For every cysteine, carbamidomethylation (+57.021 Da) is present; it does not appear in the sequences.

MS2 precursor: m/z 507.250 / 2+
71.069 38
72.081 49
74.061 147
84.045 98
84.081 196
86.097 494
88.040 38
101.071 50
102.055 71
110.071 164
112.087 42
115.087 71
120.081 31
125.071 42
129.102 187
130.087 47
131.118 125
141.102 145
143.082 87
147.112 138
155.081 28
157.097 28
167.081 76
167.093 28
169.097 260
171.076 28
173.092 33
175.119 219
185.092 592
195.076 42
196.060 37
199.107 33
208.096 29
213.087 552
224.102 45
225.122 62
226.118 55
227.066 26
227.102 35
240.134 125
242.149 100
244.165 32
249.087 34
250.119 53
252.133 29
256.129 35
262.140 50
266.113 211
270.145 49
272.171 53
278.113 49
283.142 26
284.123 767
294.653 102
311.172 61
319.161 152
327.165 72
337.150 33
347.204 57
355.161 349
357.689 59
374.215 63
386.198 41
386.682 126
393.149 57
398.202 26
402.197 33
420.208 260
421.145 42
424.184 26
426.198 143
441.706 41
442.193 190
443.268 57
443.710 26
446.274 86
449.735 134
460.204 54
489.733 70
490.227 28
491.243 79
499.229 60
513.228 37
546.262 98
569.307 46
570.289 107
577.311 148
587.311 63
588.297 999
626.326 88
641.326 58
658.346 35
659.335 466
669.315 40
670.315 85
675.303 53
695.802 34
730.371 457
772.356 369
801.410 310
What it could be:
1) DPAAAPATGN(+0.98)K: 99%
PTMs: deamidation on N10
Formula: C42H68N12O17
Calculated mass: 1012.4825 Da
Explained intensity: 65%
Cleavages seen: 10 of 10
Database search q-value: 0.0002
Precursor neutral mass: 1012.485 Da
Order taken from the database: none
Matched peaks: {"Imm-T": 74.061, "Imm-K-17": 84.081, "a1": 88.040, "int AA-28": 115.087, "y1-18": 129.102, "y1-17": 130.087, "int PA-28": 141.102, "int AA": 143.082, "y1": 147.112, "int AT-18": 155.081, "int PA": 169.097, "int AT": 173.092, "a2": 185.092, "b2-18": 195.076, "b2": 213.087, "int PAA": 240.134, "int PAT-18": 252.133, "a3": 256.129, "y2": 262.140, "b3-18": 266.113, "int PAT": 270.145, "b3": 284.123, "y6^2+": 294.653, "int PAAA": 311.172, "y3": 319.161, "a4": 327.165, "b4-18": 337.150, "b4": 355.161, "a5": 398.202, "y4-18": 402.197, "y4": 420.208, "b5": 426.198, "int PATGN(+0.98)": 442.193, "y10^2+": 449.735, "y5": 491.243, "y6-18": 570.289, "y6": 588.297, "y7-18": 641.326, "y7": 659.335, "y8": 730.371, "y9": 801.410}

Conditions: Taxon: Mus musculus. Conditions of this sample: genotype: wild type. Digestion: trypsin. Setup: Q Exactive Plus, HCD.